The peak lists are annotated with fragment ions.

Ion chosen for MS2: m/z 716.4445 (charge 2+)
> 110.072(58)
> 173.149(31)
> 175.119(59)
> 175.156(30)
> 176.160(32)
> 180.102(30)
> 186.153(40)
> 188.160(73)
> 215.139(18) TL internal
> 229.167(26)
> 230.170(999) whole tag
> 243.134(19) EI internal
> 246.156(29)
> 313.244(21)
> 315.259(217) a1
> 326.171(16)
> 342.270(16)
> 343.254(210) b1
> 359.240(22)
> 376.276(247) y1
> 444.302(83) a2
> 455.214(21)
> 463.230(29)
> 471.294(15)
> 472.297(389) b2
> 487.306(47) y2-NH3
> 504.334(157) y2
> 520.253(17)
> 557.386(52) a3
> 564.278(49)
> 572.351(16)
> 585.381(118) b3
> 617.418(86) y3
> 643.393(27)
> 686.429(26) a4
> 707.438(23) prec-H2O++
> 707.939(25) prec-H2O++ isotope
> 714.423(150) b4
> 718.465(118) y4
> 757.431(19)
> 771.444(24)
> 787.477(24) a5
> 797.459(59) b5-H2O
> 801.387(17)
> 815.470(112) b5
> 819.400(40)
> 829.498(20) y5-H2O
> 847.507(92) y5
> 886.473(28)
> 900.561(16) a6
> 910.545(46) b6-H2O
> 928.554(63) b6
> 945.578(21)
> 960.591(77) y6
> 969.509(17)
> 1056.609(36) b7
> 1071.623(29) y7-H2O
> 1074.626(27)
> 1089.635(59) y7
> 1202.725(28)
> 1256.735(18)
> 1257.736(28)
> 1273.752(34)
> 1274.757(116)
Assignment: (tmt)-IEIETLQK(tmt)
Conf.: firm, 99%
Mods: a TMT 6/10/11-plex tag on the N-terminus and a TMT 6/10/11-plex tag on K8; Intensity explained: 77%; Bond coverage: 7 of 7; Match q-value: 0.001; Protein: DnaJ homolog subfamily C member 1 (Dnajc1, Q61712)

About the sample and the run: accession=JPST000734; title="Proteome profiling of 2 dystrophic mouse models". Sample species: Mus musculus. The sample was digested using trypsin. Fragmentation was carried out by HCD, with Q Exactive as the instrument.